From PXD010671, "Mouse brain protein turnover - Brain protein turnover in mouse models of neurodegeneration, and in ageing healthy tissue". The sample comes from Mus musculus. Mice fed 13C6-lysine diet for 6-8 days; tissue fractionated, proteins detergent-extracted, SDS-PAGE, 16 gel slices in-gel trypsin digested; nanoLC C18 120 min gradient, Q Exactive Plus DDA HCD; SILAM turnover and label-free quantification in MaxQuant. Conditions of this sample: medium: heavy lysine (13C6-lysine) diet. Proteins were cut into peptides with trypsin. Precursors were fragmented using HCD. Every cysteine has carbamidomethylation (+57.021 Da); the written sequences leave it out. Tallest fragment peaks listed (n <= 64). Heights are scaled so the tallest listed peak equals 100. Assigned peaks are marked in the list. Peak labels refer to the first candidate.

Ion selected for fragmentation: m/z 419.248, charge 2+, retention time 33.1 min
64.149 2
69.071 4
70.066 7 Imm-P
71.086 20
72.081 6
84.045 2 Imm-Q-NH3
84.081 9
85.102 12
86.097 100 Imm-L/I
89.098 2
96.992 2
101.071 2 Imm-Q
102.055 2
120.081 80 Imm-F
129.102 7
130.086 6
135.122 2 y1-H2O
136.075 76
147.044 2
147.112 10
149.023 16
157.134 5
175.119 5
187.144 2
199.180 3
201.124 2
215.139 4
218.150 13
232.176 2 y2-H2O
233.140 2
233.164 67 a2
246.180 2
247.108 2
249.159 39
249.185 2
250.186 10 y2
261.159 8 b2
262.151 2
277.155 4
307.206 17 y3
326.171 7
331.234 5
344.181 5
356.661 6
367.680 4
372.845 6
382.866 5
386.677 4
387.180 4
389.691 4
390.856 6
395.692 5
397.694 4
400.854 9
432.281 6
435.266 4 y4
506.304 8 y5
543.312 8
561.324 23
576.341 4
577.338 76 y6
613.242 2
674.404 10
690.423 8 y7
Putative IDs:
#1 FIAAQGPK(+6) (confidence 99%)
Modified residues: a heavy SILAC label on K8 | Cleavages seen: 6 of 7 | Observed mass: 836.481 Da